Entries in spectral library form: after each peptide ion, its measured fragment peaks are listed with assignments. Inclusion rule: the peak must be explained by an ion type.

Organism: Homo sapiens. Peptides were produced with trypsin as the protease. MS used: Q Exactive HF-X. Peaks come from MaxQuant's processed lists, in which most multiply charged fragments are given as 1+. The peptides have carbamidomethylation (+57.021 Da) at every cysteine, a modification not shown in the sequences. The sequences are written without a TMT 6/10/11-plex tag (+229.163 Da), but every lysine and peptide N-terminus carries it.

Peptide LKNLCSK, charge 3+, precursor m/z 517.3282
230.171/73.8 cleaved tag; 315.260/8.2 a1; 343.255/9.9 b1; 376.277/13.6 y1; 463.309/13.1 y2
623.340/17.8 y3; 700.515/7.5 b2; 736.425/5.7 y4; 786.562/10.1 a3; 814.557/16.7 b3
850.468/8.5 y5; 899.646/16.1 a4; 927.643/9.2 b4; 1059.677/8.6 a5; 1087.673/6.9 b5
1207.725/12.5 y6; 1549.974/100.0 precursor
Posterior probability: 99%

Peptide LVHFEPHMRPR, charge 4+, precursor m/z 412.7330
102.055/3.3 Imm-E; 104.053/2.7 Imm-M; 110.072/100.0 Imm-H; 112.087/4.2 Imm-R-NH3; 120.081/32.6 Imm-F
157.109/2.2 y1-H2O; 158.093/1.7 y1-NH3; 175.120/13.0 y1; 207.125/5.1 int. PH-CO; 230.171/41.4 cleaved tag
235.120/10.5 int. PH; 249.124/6.2 int. FE-CO; 255.146/3.5 y2-NH3; 257.141/3.1 int. HF-CO; 272.173/9.9 y2
277.119/3.0 int. FE; 285.136/3.3 int. HF; 315.260/16.6 a1; 343.255/54.9 b1; 442.324/47.4 b2
461.738/1.7 y7++; 542.288/12.1 y4-NH3; 551.388/7.9 a3; 559.315/3.5 y4; 579.383/18.1 b3
679.347/20.4 y5-NH3; 696.374/13.7 y5; 776.400/18.4 y6-NH3; 793.427/48.1 y6; 904.459/7.8 y7-H2O
Posterior probability: 99%

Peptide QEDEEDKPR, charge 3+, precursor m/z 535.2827
101.071/6.4 Imm-Q; 102.055/17.8 Imm-E; 112.087/12.8 Imm-R-NH3; 157.109/4.4 y1-H2O; 158.093/13.0 y1-NH3
175.120/59.7 y1; 230.171/100.0 cleaved tag; 255.146/13.1 y2-NH3; 272.173/14.9 y2; 358.230/11.8 b1
487.273/5.9 b2; 602.300/20.0 b3; 629.431/37.5 y3; 975.414/18.8 b6; 1002.546/17.9 y6
Posterior probability: 99%

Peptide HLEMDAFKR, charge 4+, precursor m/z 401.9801
102.055/12.2 Imm-E; 104.053/7.7 Imm-M; 110.072/20.4 Imm-H; 112.087/3.3 Imm-R-NH3; 120.081/15.1 Imm-F
158.093/5.5 y1-NH3; 175.119/30.6 y1; 184.119/18.0 b1++; 230.171/83.1 cleaved tag; 240.661/4.9 b2++
247.075/4.5 int. MD; 318.113/2.6 int. MDA; 339.235/24.0 a1; 367.230/100.0 b1; 452.320/4.0 a2
480.315/21.4 b2; 515.352/7.6 y2-NH3; 581.363/6.6 a3; 609.357/17.2 b3; 662.421/6.5 y3-NH3
679.447/2.3 y3; 750.484/54.6 y4; 848.484/4.0 y5-NH3; 855.426/5.1 b5; 865.511/24.8 y5
996.552/35.5 y6; 1107.585/12.8 y7-H2O; 1125.594/27.7 y7; 1238.678/6.5 y8
Posterior probability: 99%

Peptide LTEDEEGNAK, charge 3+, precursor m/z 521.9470
102.055/64.4 Imm-E; 172.072/8.5 int. GN; 217.082/4.2 int. ED-CO; 227.067/3.2 int. ED-H2O; 230.171/83.5 cleaved tag
245.077/9.1 int. ED; 315.260/12.3 a1; 343.255/31.8 b1; 376.277/94.3 y1; 416.308/3.1 a2
426.292/10.2 b2-H2O; 444.303/25.6 b2; 447.314/57.6 y2; 544.330/8.3 y3-NH3; 545.351/7.5 a3
561.359/14.1 y3; 573.346/30.4 b3; 601.353/19.9 y4-NH3; 618.379/23.5 y4; 670.363/3.8 b4-H2O
688.374/100.0 b4; 730.395/5.3 y5-NH3; 789.421/7.7 a5; 817.416/17.5 b5
Posterior probability: 99%